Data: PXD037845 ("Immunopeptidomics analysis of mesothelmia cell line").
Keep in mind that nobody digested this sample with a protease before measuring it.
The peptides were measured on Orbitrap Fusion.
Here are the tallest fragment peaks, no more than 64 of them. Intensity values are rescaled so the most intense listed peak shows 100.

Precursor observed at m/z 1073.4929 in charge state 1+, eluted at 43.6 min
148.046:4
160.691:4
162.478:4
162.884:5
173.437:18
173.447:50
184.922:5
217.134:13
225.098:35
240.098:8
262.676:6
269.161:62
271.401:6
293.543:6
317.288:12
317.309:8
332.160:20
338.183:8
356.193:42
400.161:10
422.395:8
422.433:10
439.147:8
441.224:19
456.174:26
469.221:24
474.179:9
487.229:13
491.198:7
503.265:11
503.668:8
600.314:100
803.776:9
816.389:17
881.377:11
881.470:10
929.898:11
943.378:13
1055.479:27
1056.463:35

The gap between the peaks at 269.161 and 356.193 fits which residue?
Gap of 87.032 observed, consistent with residue mass 87.032 for serine (S).

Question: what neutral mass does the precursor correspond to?
1072.486 Da; that is (m/z − 1.00728) times 1.

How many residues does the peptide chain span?
The peptide is 9 residues long.

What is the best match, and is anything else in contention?
QESEPFSHI [99%]

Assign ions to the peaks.
225.098 -> internal SH, 269.161 -> y2, 332.160 -> internal PFS, 338.183 -> y3-H2O, 356.193 -> y3, 456.174 -> b4-H2O, 469.221 -> internal PFSH, 474.179 -> b4, 503.265 -> y4, 600.314 -> y5, 816.389 -> y7, 1055.479 -> p-H2O, 1056.463 -> p-NH3